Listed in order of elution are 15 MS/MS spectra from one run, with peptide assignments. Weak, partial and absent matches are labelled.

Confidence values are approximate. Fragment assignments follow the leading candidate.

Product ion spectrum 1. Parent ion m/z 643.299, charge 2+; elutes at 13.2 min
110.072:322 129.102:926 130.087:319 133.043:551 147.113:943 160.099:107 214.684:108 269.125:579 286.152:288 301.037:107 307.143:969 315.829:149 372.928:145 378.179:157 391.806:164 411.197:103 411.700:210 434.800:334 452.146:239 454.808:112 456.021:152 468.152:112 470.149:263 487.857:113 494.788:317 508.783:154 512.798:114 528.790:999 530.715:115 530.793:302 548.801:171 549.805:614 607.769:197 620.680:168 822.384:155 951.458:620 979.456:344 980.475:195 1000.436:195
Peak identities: 110.072 immonium H, 129.102 y1-H2O+, 130.087 y1-NH3+, 133.043 immonium C(cam), 147.113 y1+, 269.125 b2-NH3+, 286.152 b2+, 307.143 y2+, 378.179 y3+, 411.197 b7++, 951.458 a9+, 979.456 b9+
Proposed peptides:
- ERPAHETSAC[Carbamidomethyl]K, probability 80%
- something else, probability 20%

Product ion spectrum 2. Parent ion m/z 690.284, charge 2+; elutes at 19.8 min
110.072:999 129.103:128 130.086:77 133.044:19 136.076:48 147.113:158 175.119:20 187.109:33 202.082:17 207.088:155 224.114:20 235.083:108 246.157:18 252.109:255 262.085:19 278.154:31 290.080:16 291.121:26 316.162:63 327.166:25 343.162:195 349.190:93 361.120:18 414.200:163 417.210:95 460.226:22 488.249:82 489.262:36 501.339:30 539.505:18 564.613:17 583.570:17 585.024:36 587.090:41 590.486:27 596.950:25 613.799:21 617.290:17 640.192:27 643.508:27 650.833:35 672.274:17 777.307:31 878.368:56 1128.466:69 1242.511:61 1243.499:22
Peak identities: nothing assigned
Proposed peptides: no reliable match

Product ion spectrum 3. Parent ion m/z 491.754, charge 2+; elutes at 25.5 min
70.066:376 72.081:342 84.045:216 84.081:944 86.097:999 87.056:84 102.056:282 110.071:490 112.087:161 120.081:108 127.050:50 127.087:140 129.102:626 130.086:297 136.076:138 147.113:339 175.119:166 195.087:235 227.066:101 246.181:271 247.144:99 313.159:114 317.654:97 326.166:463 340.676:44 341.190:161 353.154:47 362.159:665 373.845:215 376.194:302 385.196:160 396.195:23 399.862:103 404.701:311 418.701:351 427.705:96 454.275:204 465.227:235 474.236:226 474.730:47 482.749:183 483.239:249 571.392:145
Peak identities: nothing assigned
Proposed peptides: none found

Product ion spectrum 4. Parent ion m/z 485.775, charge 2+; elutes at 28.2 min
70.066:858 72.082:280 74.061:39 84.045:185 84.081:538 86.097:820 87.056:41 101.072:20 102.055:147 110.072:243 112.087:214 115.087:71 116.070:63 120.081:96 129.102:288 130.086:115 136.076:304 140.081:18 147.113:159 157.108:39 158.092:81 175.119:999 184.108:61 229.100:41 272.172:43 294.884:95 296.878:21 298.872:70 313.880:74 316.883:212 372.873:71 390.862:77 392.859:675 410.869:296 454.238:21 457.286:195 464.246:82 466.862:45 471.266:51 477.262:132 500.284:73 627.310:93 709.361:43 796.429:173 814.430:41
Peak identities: 70.066 immonium P, 86.097 immonium L/I, 87.056 immonium N, 112.087 immonium R-NH3, 157.108 y1-H2O+, 158.092 y1-NH3+, 175.119 y1+, 454.238 b4-NH3+, 471.266 b4+, 477.262 precursor-NH3++, 500.284 y4+, 796.429 b7+, 814.430 y7+
Proposed peptides:
- RNSIPLDR, probability 40%
- something else, probability 60%

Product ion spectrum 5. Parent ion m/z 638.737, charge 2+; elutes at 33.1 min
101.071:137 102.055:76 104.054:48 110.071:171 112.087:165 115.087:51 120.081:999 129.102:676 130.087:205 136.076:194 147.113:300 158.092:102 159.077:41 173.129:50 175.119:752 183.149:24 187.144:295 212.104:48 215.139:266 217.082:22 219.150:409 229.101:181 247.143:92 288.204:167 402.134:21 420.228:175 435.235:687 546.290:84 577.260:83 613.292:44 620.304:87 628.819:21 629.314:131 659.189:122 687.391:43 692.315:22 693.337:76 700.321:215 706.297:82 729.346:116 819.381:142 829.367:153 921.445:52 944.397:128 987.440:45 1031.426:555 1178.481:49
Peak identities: nothing assigned
Proposed peptides: unidentified

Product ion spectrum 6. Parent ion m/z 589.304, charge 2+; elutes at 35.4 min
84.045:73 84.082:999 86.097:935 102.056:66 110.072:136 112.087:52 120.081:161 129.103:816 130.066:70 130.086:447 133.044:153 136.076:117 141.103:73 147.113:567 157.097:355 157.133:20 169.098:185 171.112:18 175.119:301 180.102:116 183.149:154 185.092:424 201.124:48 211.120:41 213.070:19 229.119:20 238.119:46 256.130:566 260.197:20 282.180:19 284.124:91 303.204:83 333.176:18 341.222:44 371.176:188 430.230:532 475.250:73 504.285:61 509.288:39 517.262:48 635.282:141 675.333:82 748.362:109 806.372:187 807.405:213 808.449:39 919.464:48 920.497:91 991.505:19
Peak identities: 84.082 immonium K-NH3, 86.097 immonium L/I, 120.081 immonium F, 129.103 y1-H2O+, 130.086 y1-NH3+, 133.044 a1+, 147.113 y1+, 303.204 y3+, 371.176 b3+, 475.250 y5+, 509.288 y10++
Proposed peptides:
- C[Carbamidomethyl]PLGFKGDGVK, probability 35%
- something else, probability 65%

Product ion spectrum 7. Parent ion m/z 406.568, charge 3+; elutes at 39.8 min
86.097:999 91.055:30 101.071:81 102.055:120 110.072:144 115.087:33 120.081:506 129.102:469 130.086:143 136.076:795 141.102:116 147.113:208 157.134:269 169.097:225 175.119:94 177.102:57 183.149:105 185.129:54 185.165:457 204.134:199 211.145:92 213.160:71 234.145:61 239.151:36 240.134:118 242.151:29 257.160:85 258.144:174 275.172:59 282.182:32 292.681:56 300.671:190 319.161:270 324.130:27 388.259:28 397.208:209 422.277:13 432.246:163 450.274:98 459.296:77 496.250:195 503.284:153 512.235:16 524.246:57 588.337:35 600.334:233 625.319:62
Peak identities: 86.097 immonium L/I, 101.071 a1+, 102.055 immonium E, 120.081 b2-H2O++, 129.102 y1-H2O+, 130.086 y1-NH3+, 136.076 immonium Y, 147.113 y1+, 157.134 int(AL-CO), 169.097 b3-NH3++, 183.149 int(PL-CO), 185.129 int(AL), 211.145 int(PL), 239.151 b2-H2O+, 240.134 b2-NH3+, 242.151 int(LQ), 257.160 b2+, 258.144 y2-NH3+, 275.172 y2+, 388.259 y3+, 450.274 b4-NH3+, 459.296 y4+, 588.337 y5+
Proposed peptides:
- QKPLYEALQK, probability 98%

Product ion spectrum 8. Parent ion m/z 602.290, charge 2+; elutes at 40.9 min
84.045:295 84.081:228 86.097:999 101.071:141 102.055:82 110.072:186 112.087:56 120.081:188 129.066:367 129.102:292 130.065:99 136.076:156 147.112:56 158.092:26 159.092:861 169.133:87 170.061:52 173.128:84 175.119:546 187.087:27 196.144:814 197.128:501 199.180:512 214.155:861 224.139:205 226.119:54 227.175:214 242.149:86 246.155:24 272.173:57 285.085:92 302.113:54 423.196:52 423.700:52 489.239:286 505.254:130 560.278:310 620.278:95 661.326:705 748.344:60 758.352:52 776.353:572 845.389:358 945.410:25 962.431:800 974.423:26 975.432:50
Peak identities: nothing assigned
Proposed peptides: unassigned

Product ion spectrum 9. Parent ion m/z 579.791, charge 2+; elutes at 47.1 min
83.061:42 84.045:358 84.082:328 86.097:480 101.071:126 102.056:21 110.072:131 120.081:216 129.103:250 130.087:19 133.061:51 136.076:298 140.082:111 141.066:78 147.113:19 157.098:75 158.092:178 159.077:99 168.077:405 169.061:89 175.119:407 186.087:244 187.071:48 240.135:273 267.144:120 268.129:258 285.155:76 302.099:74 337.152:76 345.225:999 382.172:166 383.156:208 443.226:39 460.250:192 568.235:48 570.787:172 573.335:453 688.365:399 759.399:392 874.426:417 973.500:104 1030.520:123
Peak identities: nothing assigned
Proposed peptides: unassigned

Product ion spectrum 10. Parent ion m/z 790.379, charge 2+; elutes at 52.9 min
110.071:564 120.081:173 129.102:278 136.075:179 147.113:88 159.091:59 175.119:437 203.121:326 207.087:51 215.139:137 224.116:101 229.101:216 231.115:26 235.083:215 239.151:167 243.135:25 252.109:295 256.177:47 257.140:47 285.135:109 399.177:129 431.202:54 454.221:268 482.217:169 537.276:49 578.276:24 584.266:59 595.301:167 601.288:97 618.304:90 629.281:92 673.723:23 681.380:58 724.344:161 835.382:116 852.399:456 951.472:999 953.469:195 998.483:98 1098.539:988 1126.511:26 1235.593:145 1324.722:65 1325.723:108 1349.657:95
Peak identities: nothing assigned
Proposed peptides: no reliable match

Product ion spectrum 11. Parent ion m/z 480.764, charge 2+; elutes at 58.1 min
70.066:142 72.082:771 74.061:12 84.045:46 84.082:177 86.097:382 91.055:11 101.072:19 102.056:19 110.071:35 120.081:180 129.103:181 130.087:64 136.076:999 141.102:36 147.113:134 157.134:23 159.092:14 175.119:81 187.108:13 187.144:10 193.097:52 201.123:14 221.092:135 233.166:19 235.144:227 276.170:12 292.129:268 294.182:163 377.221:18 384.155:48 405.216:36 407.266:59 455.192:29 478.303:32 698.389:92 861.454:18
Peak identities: 72.082 immonium V, 84.082 immonium K-NH3, 86.097 immonium L/I, 120.081 immonium F, 129.103 y1-H2O+, 130.087 y1-NH3+, 136.076 immonium Y, 147.113 y1+, 193.097 int(YG-CO), 221.092 int(YG), 235.144 a2+, 276.170 y2-H2O+, 292.129 int(GYA), 294.182 y2+, 384.155 int(YGY), 405.216 int(GYAL), 407.266 y3+, 455.192 int(YGYA), 478.303 y4+, 698.389 y6+, 861.454 y7+
Proposed peptides:
- VYGYALFK, probability 95%

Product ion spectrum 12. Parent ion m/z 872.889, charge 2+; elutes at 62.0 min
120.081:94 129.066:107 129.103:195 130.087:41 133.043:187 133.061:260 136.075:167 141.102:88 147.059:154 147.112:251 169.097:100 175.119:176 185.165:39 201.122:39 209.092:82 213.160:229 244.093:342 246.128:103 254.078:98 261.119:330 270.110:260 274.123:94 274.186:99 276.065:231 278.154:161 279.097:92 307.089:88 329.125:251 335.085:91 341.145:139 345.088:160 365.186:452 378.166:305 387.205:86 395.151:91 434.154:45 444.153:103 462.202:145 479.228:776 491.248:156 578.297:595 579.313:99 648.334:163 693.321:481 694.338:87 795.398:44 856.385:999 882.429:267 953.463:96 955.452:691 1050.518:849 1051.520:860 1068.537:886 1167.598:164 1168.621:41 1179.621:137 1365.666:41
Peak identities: nothing assigned
Proposed peptides: no reliable match

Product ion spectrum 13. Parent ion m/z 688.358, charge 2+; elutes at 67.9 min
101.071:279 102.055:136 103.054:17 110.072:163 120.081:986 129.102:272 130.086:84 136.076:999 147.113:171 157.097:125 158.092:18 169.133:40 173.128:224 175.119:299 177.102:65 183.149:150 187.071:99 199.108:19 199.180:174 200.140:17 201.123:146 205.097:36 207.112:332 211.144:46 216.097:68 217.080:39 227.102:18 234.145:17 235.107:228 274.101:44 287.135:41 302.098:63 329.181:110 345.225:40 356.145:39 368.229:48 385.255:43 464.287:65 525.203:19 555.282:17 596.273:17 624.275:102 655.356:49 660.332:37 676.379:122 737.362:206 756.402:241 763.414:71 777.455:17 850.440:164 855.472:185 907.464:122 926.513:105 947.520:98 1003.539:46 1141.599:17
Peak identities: 120.081 immonium F, 136.076 immonium Y, 158.092 y1-NH3+, 173.128 int(VT-CO), 175.119 y1+, 201.123 int(VT), 207.112 a2+, 216.097 int(TN), 235.107 b2+, 287.135 int(ATN), 655.356 y5+, 756.402 y6+, 855.472 y7+, 926.513 y8+, 1141.599 y10+
Proposed peptides:
- YATNAVTSFVFR, probability 70%
- VGESPEEIAGFLK, probability 15%
- something else, probability 15%
The fragments do not clearly separate these candidates.

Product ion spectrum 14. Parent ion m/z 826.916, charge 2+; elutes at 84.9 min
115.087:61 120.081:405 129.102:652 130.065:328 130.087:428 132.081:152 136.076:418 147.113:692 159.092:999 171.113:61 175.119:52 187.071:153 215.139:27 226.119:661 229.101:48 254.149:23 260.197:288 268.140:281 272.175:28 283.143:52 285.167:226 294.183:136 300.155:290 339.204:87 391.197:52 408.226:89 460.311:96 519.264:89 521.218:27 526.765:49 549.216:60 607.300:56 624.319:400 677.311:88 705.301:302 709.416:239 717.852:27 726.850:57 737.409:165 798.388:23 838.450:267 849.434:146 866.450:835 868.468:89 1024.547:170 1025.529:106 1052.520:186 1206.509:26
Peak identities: nothing assigned
Proposed peptides: no peptide assigned

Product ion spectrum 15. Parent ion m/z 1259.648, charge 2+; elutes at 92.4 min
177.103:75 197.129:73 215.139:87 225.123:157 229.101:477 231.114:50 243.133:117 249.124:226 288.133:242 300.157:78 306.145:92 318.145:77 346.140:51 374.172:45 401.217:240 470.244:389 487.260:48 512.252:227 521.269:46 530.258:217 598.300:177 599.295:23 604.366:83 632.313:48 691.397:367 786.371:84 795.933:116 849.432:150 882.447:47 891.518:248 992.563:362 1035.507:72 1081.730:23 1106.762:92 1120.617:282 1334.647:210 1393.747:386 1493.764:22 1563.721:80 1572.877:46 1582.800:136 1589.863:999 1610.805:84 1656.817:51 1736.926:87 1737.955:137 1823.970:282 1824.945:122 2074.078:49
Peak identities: nothing assigned
Proposed peptides: no confident match

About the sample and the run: Sample: Arabidopsis thaliana. Recorded for this sample: strain: Col-0; material: roots; treatment: naphthyl acetic acid; dose: 5 µM; time: 3 days after treatment (17 days growth); medium: 0.3x Murashige and Skoog, 1% sucrose, liquid; extract: anti-GFP co-immunoprecipitation of crosslinked microsomes. The protease used was trypsin. The measurements were made on Q Exactive.